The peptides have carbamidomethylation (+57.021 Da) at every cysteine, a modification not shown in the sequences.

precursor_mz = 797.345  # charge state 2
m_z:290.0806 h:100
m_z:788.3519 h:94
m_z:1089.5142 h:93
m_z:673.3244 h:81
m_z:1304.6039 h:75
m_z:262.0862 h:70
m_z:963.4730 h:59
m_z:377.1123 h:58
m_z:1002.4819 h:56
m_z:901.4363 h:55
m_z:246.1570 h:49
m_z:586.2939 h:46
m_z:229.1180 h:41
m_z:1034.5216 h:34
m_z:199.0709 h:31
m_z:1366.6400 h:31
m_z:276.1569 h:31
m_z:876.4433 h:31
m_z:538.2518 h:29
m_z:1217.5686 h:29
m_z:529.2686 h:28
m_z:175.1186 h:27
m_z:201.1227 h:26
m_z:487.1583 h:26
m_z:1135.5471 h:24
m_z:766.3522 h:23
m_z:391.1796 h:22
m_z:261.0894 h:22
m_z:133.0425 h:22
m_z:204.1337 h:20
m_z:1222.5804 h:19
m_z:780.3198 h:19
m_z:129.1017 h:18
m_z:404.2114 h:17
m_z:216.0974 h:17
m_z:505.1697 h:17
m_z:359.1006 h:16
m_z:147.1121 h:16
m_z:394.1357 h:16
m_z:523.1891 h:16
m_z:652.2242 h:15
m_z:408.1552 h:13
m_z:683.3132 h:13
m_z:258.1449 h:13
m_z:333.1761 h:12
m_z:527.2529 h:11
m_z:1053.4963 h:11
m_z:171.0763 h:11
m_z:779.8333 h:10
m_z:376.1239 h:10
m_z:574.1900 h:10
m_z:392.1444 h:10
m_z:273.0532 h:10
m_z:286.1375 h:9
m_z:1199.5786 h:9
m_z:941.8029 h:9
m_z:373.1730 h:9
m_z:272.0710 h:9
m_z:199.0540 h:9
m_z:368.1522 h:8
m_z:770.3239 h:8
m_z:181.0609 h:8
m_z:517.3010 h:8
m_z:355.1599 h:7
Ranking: {"CESQSTLDSGPGEAR": "99%"}
Mods: only the fixed ones
Bonds covered: 11 of 14
Protein match: Neuronal pentraxin-1 (Nptx1, Q62443)
Order not shown by the fragments: C1-E2, P11-E13
Explained peaks:
y1: 175.1186
y2: 246.1570
y5: 529.2686
y6: 586.2939
y7: 673.3244
y8: 788.3519
y9: 901.4363
y10: 1002.4819
y11: 1089.5142
y12: 1217.5686
y13: 1304.6039
b2: 290.0806
b3: 377.1123
b4: 505.1697
b2-H2O: 272.0710
b3-H2O: 359.1006
b4-H2O: 487.1583
b5-H2O: 574.1900
a1: 133.0425
a2: 262.0862
int(LD-CO): 201.1227
int(SQ): 216.0974
int(LD): 229.1180
int(PGEA): 355.1599
int(LDSG): 373.1730

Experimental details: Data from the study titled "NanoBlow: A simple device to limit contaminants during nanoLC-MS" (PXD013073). Organism: Mus musculus. Sample details: material: brain tryptic digest; dose: 100 ng peptide injected. Enzyme used for proteolysis: trypsin. How were the spectra acquired? On Q Exactive, using HCD.